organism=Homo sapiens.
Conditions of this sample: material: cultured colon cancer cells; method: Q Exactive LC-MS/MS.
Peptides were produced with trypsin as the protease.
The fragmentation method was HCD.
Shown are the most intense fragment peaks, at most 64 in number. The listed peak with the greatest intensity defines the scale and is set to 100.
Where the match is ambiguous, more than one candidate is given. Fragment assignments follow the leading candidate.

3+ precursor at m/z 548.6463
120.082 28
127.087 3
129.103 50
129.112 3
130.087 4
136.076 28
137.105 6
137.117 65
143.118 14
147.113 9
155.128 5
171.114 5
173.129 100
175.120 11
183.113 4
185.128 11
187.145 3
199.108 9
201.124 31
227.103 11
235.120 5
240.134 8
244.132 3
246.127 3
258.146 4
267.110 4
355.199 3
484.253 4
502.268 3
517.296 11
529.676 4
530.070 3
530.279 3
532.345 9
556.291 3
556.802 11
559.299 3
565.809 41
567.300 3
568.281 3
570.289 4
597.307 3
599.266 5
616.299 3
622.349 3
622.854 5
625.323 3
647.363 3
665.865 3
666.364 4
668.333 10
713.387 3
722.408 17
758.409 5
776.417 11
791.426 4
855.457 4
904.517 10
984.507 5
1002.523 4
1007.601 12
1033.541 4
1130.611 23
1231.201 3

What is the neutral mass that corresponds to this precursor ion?
Take the m/z, subtract 1.00728, multiply what remains by 3, and you get 1642.917 Da.

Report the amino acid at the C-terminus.
It is lysine (K).

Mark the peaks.
y1 +K = 147.113; y4 +KKE = 532.345; y6 +ED = 776.417; y7 +K = 904.517; y8 +E = 1033.541; y9 +P = 1130.611; y9^2+ = 565.809; y10^2+ +L = 622.349; y11^2+ +S = 665.865; y12^2+ +L = 722.408; b2 +SL = 201.124; b10^2+ = 556.802; y1-H2O = 129.103; y1-NH3 = 130.087; y2-H2O = 258.146; y6-H2O = 758.409; b2-H2O = 183.113; a2 = 173.129; PE-CO internal = 199.108; PE internal = 227.103; DK internal = 244.132; PEK internal = 355.199; PEKED internal = 599.266; y10^2+ M+1 = 622.854; y11^2+ M+1 = 666.364

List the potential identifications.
{"SLLSLPEKEDKKEK": "secure"}

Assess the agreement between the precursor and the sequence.
The calculated m/z comes out at 548.6453, for an error of +1.8 ppm.